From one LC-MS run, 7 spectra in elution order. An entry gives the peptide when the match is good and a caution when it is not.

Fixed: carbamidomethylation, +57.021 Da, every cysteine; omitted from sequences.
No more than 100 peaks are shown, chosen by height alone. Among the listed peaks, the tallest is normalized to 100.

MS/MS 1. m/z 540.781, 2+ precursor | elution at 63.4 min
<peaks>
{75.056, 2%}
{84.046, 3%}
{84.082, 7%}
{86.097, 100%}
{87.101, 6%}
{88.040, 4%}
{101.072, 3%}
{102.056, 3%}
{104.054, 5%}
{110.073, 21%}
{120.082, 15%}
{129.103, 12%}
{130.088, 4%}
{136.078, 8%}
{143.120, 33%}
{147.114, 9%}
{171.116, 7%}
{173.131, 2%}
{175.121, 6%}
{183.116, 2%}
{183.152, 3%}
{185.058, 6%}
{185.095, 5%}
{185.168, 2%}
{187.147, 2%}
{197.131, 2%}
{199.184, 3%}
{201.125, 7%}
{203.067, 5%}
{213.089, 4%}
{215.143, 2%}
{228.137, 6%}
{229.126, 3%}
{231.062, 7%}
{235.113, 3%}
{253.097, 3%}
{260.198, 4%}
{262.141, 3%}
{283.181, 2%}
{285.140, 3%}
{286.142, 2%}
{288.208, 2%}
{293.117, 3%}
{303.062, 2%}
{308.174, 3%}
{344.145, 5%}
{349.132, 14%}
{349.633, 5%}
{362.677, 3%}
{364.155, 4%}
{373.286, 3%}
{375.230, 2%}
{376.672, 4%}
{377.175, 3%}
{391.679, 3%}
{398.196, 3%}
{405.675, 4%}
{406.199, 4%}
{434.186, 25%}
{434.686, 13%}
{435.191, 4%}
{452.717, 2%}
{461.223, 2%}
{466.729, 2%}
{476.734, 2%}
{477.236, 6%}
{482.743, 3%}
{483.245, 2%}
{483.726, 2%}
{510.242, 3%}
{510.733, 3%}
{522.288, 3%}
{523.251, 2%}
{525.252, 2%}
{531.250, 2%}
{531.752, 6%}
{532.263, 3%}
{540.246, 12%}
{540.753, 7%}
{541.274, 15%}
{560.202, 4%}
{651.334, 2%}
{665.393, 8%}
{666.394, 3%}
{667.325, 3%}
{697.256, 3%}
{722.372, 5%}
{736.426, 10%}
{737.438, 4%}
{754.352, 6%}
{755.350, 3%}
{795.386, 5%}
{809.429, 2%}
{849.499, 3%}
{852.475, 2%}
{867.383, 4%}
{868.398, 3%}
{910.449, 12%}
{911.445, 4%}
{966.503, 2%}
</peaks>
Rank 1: GIGMAEFLDK (prob. 0.95)
Peak labels: 86.10 L/I immonium | 143.12 a2 | 120.08 F immonium | 910.45 y8 | 129.10 y1-H2O | 147.11 y1 | 171.12 b2 | 84.08 K-NH3 immonium | 228.14 b3 | 87.10 L/I immonium isotope | 722.37 y6 | 104.05 M immonium | 130.09 y1-NH3 | 911.45 y8 isotope | 88.04 D immonium | 522.29 y4 | 102.06 E immonium | 532.26 precursor-NH3(2+) | 262.14 y2 | 84.05 E-H2O immonium | 375.23 y3 | 651.33 y5

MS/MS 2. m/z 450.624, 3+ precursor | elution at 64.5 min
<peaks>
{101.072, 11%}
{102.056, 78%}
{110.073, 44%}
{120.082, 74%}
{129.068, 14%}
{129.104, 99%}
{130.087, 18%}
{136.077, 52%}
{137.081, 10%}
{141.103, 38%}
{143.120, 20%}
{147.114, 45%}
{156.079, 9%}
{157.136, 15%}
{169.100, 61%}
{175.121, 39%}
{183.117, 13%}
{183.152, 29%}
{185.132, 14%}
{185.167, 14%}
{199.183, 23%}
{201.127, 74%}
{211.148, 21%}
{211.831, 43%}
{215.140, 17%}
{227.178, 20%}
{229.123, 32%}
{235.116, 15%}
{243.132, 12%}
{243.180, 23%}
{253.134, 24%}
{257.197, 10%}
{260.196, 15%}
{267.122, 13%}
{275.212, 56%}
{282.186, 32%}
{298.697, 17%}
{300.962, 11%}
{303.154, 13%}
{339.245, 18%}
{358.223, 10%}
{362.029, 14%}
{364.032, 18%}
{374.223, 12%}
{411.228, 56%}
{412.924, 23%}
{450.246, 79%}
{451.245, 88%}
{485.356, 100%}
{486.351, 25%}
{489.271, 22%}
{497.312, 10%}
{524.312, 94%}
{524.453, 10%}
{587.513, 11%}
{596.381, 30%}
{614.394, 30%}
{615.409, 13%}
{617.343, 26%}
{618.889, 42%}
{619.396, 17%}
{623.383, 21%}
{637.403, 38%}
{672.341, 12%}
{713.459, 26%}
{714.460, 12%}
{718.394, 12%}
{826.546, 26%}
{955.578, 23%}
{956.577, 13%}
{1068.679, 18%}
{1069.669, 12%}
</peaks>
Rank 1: IPALELVEPIKK (prob. 0.99)
Peak labels: 485.36 y4 | 129.10 y1-H2O | 524.31 b5 | 102.06 E immonium | 275.21 y2 | 411.23 internal-PALE | 147.11 y1 | 618.89 y11(2+) | 637.40 b6 | 282.19 b3 | 614.39 y5 | 596.38 y5-H2O | 183.15 a2 | 713.46 y6 | 826.55 y7 | 243.18 y4(2+) | 955.58 y8 | 211.15 b2 | 623.38 internal-PALELV | 130.09 y1-NH3 | 339.25 internal-PIK | 1068.68 y9 | 619.40 y11(2+) isotope | 298.70 y5-H2O(2+) | 956.58 y8 isotope | 714.46 y6 isotope

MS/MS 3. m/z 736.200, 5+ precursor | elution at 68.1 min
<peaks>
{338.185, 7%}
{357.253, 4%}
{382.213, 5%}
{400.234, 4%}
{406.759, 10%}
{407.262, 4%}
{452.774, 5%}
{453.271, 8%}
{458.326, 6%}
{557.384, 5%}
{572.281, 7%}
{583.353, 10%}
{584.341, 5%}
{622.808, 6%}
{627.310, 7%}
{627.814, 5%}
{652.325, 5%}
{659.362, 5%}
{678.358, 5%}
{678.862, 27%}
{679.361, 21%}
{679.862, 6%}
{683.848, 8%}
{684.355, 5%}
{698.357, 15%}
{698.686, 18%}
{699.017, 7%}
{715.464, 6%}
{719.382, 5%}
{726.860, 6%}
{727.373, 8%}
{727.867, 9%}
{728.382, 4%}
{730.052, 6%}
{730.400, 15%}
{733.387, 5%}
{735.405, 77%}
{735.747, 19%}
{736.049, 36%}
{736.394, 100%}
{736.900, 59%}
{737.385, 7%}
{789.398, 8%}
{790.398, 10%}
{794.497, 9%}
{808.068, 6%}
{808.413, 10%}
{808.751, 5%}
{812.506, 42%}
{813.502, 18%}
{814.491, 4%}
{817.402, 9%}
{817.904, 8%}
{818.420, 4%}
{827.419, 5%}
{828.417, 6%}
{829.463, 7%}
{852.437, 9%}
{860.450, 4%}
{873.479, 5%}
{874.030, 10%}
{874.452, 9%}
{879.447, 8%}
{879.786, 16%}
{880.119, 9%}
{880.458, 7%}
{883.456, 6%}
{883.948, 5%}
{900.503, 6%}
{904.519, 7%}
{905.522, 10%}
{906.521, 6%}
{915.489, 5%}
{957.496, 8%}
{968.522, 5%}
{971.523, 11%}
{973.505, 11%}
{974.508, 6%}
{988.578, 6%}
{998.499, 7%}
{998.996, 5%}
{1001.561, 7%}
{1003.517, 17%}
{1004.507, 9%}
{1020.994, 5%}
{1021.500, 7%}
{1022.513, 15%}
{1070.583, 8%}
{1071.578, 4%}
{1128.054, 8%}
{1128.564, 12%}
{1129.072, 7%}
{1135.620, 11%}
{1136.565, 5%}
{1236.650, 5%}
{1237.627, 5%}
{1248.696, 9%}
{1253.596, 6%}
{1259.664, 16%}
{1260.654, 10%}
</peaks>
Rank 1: LTPIGDKYDPHEHELICHVPAGVGVQPGTVALVR via the M+2 peak (prob. 0.85)
Peak labels: 812.51 y8 | 1003.52 b9 | 879.79 b24(3+) isotope | 1128.56 b19(2+) isotope | 808.41 b21(3+) | 406.76 y8(2+) | 880.12 b24(3+) 2nd isotope | 794.50 y8-H2O | 879.45 b24(3+) | 683.85 b12(2+) | 1128.05 b19(2+) | 880.46 b24(3+) 3rd isotope | 1129.07 b19(2+) 2nd isotope | 900.50 y18-NH3(2+) | 715.46 y7 | 808.75 b21(3+) isotope | 1237.63 b11 | 827.42 b22(3+) | 684.36 b12(2+) isotope | 557.38 y5 | 407.26 y8(2+) isotope | 860.45 b23(3+)

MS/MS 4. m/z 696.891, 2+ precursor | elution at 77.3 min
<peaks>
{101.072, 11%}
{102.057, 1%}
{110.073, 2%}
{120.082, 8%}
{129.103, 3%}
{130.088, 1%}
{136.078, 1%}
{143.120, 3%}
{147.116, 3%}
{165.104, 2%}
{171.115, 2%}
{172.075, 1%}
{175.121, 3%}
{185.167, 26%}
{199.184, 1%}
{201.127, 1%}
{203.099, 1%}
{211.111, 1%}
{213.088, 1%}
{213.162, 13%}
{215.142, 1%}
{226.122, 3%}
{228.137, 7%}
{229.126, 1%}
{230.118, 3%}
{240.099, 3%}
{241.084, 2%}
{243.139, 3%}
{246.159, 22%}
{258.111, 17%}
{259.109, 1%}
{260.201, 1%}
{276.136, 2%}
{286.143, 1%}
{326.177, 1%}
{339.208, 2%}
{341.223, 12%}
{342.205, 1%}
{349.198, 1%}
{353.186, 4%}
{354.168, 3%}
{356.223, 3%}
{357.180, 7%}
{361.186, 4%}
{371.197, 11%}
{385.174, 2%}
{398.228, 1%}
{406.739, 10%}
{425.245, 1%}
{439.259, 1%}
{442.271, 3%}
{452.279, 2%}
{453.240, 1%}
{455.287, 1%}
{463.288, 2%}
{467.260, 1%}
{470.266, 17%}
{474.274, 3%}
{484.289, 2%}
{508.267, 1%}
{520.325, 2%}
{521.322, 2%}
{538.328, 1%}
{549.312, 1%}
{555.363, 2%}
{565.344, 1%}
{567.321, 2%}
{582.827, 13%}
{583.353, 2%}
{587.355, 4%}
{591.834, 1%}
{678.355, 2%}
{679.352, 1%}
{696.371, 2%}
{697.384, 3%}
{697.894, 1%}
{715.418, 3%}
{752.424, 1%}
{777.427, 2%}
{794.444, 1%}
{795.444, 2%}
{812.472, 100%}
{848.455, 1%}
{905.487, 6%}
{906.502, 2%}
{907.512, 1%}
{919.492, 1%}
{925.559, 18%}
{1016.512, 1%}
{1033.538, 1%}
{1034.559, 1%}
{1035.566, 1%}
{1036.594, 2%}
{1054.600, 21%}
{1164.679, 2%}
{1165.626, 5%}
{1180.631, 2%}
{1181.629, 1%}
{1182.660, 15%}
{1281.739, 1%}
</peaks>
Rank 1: LVFQGAVESIAMK (prob. 0.98)
Peak labels: 185.17 a2 | 213.16 b2 | 101.07 Q immonium | 120.08 F immonium | 905.49 y9 | 147.12 y1 | 715.42 b7 | 129.10 y1-H2O | 777.43 y7 | 1180.63 y11 | 678.36 y6 | 453.24 y9(2+) | 130.09 y1-NH3 | 549.31 y5 | 1181.63 y11 isotope | 1033.54 y10 | 848.46 y8 | 1016.51 y10-NH3 | 349.20 y3 | 102.06 E immonium | 508.27 y10-H2O(2+) | 679.35 y6 isotope

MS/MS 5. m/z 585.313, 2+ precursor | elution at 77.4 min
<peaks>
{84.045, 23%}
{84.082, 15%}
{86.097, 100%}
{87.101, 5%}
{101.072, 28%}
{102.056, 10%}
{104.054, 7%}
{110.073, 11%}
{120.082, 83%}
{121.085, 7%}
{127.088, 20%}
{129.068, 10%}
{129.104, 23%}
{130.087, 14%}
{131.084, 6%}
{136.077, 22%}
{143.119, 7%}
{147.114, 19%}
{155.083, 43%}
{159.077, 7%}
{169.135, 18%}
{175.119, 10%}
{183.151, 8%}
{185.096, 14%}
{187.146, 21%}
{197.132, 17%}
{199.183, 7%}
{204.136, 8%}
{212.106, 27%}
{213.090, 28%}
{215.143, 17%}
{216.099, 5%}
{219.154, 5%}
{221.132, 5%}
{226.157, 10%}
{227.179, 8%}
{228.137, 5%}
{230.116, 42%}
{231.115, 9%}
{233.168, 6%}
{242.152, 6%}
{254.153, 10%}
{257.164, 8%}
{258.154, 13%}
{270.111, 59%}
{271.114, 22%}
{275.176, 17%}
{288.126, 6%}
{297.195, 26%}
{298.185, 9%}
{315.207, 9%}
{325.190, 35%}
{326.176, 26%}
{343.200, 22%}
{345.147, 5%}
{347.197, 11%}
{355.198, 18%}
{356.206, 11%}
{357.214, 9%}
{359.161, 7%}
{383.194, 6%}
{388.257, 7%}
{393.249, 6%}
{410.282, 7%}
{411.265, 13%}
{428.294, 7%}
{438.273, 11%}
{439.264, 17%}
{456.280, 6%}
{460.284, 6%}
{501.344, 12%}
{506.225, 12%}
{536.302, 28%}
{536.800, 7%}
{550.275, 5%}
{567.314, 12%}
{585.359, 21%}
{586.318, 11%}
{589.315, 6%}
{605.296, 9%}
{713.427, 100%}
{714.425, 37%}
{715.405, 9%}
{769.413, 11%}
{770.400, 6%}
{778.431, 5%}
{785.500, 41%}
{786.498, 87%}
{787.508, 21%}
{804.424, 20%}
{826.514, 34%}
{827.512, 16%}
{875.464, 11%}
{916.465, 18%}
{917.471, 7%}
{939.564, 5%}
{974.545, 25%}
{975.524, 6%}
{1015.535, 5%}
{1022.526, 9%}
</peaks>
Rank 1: GPVFSFTMVGK (prob. 0.55)
Peak labels: 120.08 F immonium | 155.08 b2 | 129.10 y1-H2O | 127.09 a2 | 147.11 y1 | 916.47 y8 | 84.08 K-NH3 immonium | 130.09 y1-NH3 | 226.16 a3 | 254.15 b3 | 204.14 y2 | 121.09 F immonium isotope | 917.47 y8 isotope | 104.05 M immonium | 1015.54 y9

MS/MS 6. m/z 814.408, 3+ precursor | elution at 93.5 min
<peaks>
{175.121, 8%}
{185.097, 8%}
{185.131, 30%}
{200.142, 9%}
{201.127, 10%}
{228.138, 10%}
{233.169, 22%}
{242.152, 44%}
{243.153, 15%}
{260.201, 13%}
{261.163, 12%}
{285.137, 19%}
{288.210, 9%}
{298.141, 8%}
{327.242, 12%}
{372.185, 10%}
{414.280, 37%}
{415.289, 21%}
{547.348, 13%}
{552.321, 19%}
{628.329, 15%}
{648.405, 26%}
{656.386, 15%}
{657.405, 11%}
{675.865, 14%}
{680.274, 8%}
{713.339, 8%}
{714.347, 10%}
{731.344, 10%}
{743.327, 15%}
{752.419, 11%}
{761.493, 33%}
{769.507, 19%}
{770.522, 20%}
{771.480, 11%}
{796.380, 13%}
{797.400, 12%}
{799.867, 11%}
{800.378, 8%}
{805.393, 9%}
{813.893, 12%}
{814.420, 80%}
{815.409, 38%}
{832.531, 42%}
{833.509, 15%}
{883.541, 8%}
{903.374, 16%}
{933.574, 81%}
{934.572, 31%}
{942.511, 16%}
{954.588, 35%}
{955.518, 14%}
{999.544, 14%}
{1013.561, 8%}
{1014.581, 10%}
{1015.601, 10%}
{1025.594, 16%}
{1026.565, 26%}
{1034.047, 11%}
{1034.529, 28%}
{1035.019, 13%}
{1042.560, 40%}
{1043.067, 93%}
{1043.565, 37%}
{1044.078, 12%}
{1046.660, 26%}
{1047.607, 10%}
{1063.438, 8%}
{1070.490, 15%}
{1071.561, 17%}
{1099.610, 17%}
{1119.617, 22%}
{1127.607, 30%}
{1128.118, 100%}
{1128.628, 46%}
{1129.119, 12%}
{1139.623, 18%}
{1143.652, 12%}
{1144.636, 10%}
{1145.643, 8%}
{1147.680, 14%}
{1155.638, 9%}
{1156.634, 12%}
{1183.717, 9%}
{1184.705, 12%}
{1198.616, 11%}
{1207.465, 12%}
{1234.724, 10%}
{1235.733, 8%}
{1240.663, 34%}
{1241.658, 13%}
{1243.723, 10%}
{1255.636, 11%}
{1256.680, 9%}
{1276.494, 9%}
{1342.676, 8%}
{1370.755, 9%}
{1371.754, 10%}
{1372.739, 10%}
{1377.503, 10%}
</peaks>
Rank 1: FHETLDCCGSSTLTALTTSVLK (prob. 0.99)
Peak labels: 933.57 y9 | 832.53 y8 | 761.49 y7 | 934.57 y9 isotope | 648.41 y6 | 1046.66 y10 | 285.14 b2 | 903.37 b7 | 743.33 b6 | 1070.49 y20-NH3(2+) | 1147.68 y11 | 260.20 y2 | 547.35 y5 | 1207.47 b10 | 1377.50 b12-H2O | 1234.72 y12 | 1276.49 b11-H2O | 1235.73 y12 isotope

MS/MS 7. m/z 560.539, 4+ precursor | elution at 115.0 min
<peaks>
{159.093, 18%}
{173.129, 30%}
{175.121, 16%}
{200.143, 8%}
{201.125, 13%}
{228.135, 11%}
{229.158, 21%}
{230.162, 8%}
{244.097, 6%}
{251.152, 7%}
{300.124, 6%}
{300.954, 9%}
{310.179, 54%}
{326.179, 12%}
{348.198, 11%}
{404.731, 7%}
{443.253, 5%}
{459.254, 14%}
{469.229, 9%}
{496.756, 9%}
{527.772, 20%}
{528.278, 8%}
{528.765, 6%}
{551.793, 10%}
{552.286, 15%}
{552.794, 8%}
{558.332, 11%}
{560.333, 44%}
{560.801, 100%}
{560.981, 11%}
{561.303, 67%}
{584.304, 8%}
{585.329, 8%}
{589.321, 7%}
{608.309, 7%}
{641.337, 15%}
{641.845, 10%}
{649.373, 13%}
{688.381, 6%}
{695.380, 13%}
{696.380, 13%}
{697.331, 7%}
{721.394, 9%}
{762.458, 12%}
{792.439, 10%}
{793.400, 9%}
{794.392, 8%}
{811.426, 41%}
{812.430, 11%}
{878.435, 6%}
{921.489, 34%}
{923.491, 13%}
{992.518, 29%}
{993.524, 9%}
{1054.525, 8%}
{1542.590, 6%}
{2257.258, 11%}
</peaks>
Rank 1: ETLQENLENLMDIHVFHR via the M+1 peak (prob. 0.90)
Peak labels: 527.77 y8(2+) | 175.12 y1 | 641.34 y10(2+) | 459.25 y3 | 696.38 y5 isotope | 695.38 y5 | 923.49 y7 | 326.18 b3-H2O | 348.20 y5(2+) | 584.30 y9(2+) | 1054.53 y8 | 528.28 y8(2+) isotope | 404.73 y6(2+) | 697.33 y11-NH3(2+)

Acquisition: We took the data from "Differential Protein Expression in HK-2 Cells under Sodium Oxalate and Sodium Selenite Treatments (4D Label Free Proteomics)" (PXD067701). Species of origin: Homo sapiens. Recorded for this sample: strain: HK-2; material: cells. The protein sample was treated with trypsin for digestion. Instrument: Q Exactive; fragmentation: HCD.